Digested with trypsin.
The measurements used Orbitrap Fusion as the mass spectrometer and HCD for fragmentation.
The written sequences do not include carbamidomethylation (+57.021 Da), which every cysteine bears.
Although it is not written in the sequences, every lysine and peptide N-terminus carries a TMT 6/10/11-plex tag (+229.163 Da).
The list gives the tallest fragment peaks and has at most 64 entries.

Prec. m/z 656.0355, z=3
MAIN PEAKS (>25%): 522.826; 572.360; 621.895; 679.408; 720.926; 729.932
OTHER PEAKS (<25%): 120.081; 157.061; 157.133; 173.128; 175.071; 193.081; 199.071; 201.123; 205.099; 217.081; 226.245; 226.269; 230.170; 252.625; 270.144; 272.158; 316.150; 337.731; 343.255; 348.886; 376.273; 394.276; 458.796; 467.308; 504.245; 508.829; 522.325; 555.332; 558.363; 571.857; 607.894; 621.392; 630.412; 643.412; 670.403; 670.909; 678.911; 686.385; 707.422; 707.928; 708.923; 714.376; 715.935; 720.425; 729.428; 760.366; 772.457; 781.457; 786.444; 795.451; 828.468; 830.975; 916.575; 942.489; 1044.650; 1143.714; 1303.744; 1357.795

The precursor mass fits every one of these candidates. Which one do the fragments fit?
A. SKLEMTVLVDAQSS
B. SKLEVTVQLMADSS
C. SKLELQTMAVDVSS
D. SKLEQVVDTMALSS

SKLEQVVDTMALSS, option D.

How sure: confident
Assignments: 173.128 = int(LS-CO), 175.071 = y2-H2O, 193.081 = y2, 199.071 = int(DT-H2O), 201.123 = int(LS), 217.081 = int(DT), 230.170 = tag ion, 272.158 = int(ALS), 316.150 = int(VDT), 337.731 = b2^2, 394.276 = b3^2, 458.796 = b4^2, 522.826 = b5^2, 572.360 = b6^2, 621.895 = b7^2, 670.403 = b8-H2O^2, 670.909 = b8-H2O^2 iso1, 679.408 = b8^2, 720.926 = b9-H2O^2, 729.932 = b9^2, 786.444 = b10-H2O^2, 795.451 = b10^2, 830.975 = b11^2, 916.575 = b4, 1044.650 = b5, 1143.714 = b6, 1357.795 = b8